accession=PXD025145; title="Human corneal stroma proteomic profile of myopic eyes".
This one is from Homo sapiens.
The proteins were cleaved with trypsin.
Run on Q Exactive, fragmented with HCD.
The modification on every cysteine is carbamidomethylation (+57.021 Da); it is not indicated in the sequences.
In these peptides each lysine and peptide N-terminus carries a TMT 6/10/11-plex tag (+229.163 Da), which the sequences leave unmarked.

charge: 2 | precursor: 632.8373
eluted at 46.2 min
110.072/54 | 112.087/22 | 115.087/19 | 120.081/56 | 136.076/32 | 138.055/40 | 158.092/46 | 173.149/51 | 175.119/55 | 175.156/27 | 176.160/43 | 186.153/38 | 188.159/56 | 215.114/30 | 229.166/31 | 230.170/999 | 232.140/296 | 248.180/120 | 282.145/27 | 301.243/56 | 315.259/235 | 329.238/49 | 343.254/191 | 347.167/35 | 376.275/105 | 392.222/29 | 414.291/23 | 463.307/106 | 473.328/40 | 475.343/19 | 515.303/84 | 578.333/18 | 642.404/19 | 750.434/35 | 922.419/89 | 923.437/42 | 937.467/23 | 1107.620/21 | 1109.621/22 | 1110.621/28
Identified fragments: imm R-NH3 (112.087); imm F (120.081); y1-NH3 (158.092); y1 (175.119); y2-NH3 (215.114); cleaved tag (230.170); y2 (232.140); a1 (315.259); b1 (343.254); y3 (347.167); b4 (642.404); y8 (922.419)
Rank 1: IPTTFEN(deam)GR
Confidence in the match: 0.99
Theoretical neutral mass: 1263.6662 Da
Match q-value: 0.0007
Protein: Apolipoprotein D (APOD, P05090)
Protein's organism: Homo sapiens
Precursor neutral mass: 1263.660 Da
Residues the ladder does not order: P2-T4, F5-E6